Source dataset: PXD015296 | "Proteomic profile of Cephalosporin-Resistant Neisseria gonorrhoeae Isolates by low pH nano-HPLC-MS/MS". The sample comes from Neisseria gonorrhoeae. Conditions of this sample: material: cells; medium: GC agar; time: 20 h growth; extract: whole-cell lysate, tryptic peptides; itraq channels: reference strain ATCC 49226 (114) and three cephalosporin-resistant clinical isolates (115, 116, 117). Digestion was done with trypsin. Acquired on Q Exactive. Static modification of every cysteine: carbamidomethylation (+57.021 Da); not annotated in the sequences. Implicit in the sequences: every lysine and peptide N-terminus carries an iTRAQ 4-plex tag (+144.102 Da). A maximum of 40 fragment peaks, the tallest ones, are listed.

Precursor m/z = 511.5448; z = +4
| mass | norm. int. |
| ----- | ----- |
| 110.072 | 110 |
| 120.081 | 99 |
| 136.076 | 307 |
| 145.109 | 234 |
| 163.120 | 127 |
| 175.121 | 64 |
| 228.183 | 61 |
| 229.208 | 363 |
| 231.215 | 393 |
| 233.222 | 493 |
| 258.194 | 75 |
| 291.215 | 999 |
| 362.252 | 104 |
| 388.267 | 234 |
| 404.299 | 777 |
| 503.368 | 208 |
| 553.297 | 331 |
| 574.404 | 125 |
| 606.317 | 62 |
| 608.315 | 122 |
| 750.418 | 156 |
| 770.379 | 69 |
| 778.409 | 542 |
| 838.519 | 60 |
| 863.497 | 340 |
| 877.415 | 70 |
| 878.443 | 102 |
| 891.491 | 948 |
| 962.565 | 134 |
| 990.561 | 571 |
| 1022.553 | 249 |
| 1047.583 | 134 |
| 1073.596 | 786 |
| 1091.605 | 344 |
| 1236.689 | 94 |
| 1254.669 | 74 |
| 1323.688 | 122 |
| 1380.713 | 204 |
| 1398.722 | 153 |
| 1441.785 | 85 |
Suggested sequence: HRDPGALVTYSGAAVLK
Reliability: firm, 99%
Molecular formula: C86[13C]6H151N25[15N]2O25; Calculated monoisotopic mass: 2042.1516 Da; Backbone bonds with an ion: 11 of 16; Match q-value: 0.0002; Neutral mass: 2042.150 Da; Residues whose order the peaks leave open: H1-D3, P4-A6, S11-G12
Peak annotations: imm H (110.072), imm Y (136.076), intact tag (145.109), y1+ (291.215), y2+ (404.299), y3+ (503.368), b3+ (553.297), y4+ (574.404), a6+ (750.418), b6+ (778.409), a7+ (863.497), b7+ (891.491), a8+ (962.565), b8+ (990.561), b9-H2O+ (1073.596), b9+ (1091.605), b10+ (1254.669), b11-H2O+ (1323.688), b12-H2O+ (1380.713), b12+ (1398.722)